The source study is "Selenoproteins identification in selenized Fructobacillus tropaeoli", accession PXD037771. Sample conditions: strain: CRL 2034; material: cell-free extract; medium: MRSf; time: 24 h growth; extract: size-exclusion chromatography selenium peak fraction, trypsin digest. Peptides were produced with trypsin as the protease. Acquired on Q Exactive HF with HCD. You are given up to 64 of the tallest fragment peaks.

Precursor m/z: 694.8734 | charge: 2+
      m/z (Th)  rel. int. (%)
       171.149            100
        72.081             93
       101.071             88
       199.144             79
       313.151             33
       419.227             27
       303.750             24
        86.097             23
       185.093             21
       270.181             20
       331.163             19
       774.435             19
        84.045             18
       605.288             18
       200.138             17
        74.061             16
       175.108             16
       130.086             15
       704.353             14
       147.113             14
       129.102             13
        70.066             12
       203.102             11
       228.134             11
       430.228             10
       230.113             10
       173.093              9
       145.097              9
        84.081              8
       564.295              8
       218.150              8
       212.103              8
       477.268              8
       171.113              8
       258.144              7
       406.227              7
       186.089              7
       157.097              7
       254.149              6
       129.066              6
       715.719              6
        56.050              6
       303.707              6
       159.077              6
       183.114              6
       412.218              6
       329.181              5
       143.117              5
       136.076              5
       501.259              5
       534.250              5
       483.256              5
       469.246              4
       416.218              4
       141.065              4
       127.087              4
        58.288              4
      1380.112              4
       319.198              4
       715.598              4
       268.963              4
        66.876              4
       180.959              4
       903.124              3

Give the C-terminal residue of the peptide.
Lysine, written K.

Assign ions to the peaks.
immonium P 70.066
immonium V 72.081
a1 74.061
immonium Q-NH3 84.045
immonium K-NH3 84.081
immonium L/I 86.097
immonium Q 101.071
y1-H2O 129.102
y1-NH3 130.086
y1 147.113
a2 175.108
b2-H2O 185.093
y2-H2O 200.138
b2 203.102
y2 218.150
b3-H2O 313.151
y3 319.198
int TQV 329.181
b3 331.163
y4 406.227
b4-H2O 412.218
b4 430.228
y5 477.268
b5-H2O 483.256
b5 501.259
y6 564.295
y8 774.435

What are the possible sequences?
TTQVANPISASTAK
Chance of being right: 99%
Another precursor seems to contribute: VVATGSGLVADSGQK (2+), giving b2 199.144, b3 270.181, y4 419.227, y5 534.250, y6 605.288, y7 704.353